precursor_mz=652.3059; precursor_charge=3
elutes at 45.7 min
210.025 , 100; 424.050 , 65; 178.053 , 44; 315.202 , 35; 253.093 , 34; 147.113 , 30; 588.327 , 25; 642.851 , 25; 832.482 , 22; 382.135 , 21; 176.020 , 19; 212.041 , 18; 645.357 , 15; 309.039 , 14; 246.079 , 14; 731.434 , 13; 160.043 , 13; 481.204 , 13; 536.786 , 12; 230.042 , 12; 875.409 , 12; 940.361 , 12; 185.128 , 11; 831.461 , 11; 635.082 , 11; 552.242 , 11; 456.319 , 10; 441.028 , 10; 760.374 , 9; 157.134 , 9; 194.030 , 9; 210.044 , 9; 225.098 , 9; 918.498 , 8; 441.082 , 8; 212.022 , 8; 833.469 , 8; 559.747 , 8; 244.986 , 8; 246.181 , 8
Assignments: 147.11: y1 | 225.10: a2 | 253.09: b2 | 315.20: y3 | 382.14: b3 | 481.20: b4 | 536.79: y11++ | 552.24: b5 | 645.36: y6 | 831.46: y8 | 918.50: y9 | 940.36: b9
Rank 1: DHEVASEDGPSSVSKDPAK
Match confidence: 0.99
Lower-ranked matches: none found
PTMs: none
Chemical formula: C80H127N23O34
Calculated mass: 1953.8916 Da
Share of listed intensity explained: 29%
Bonds covered: 11 of 18
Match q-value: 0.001
Cleavage: one end was not made by the enzyme
Order not fixed by the main ion series: D1-H2, S6-D8, S12-V13, S14-D16, P17-A18

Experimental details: The protease used was trypsin. Instrument = Q Exactive.